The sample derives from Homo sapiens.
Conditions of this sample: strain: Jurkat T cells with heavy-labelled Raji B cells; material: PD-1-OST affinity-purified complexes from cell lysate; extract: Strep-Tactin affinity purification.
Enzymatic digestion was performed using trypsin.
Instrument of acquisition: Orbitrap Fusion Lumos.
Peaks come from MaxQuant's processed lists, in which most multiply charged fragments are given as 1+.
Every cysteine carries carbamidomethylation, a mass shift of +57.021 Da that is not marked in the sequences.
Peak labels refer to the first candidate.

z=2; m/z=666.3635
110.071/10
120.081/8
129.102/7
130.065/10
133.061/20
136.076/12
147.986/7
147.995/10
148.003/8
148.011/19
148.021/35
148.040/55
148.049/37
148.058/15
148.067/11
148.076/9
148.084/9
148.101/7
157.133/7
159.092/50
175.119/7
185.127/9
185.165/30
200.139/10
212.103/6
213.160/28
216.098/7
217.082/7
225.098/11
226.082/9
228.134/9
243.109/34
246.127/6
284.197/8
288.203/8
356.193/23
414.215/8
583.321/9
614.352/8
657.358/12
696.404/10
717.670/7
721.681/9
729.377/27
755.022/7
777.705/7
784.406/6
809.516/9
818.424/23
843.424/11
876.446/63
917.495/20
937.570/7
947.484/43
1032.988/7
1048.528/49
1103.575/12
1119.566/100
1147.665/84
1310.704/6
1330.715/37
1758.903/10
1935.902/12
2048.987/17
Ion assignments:
185.127 y1
614.352 y6
729.377 y7
876.446 y8
947.484 y9
1048.528 y10
1119.566 y11
213.160 b2
284.197 b3
185.165 a2
657.358 precursor-H2O(2+)
228.134 internal-LGG
120.081 immonium F
Best candidate: VLATAFDTTLGGR[Label:13C(6)15N(4)]
Posterior probability: 99%
Competing matches: none found
Modified residues: a heavy SILAC label on R13
Calculated mass: 1330.7120 Da
Share of listed intensity explained: 34%
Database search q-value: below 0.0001
Protein: Heat shock 70 kDa protein 4 (HSPA4, P34932)
Residues: 222-234
Measured neutral mass: 1330.712 Da